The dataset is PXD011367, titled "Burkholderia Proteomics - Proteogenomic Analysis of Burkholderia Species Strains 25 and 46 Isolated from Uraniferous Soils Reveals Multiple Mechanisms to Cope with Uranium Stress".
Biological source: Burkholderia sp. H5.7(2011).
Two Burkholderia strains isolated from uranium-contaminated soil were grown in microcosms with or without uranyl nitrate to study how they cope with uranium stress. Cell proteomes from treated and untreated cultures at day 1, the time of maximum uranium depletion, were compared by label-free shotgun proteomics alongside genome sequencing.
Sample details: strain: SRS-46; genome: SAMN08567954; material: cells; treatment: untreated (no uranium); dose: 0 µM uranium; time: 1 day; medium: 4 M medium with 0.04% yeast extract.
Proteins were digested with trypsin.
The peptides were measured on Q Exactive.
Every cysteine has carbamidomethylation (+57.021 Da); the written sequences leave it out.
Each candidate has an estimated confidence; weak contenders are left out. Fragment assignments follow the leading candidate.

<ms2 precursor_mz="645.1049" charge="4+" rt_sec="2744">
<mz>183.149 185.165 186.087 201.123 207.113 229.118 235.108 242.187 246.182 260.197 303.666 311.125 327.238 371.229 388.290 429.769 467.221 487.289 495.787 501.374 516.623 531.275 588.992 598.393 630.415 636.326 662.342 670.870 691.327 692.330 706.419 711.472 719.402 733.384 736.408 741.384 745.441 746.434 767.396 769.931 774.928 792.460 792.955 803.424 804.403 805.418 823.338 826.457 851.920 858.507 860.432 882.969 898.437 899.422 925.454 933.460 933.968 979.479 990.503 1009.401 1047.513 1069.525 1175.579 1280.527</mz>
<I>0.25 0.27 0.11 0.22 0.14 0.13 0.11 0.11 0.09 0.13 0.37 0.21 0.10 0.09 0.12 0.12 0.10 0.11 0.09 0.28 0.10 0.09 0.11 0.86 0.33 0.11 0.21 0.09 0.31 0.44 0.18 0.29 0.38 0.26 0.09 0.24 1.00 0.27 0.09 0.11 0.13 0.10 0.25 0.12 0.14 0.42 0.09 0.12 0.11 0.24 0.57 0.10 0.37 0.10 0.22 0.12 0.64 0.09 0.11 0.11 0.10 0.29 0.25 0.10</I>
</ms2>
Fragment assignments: y2 +IK at 260.197, y3 +K at 388.290, y4 +L at 501.374, y5 +E at 630.415, y6 +D at 745.441, y7(2+) +I at 429.769, y8(2+) +D at 487.289, y13(2+) at 741.384, y16(2+) +NAE at 898.437, y17(2+) +A at 933.968, y18(2+) +I at 990.503, y20(2+) +SA at 1069.525, b3 +KVV at 327.238, b6 +LSA at 598.393, b7 +I at 711.472, b15(2+) at 767.396, b17(2+) +AD at 860.432, y2-18 at 242.187, y17-17(2+) at 925.454, b17-17(2+) at 851.920, internal AN at 186.087, internal LS at 201.123, internal DI at 229.118, internal ELK at 371.229
Possible identities:
#1 KVVLSAIANAEHNEGADIDELKIK (0.99)
Bond coverage: 14 of 23
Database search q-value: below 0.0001
Order not fixed by the main ion series: K1-V3, S5-A6, N9-E11, H12-G15, I23-K24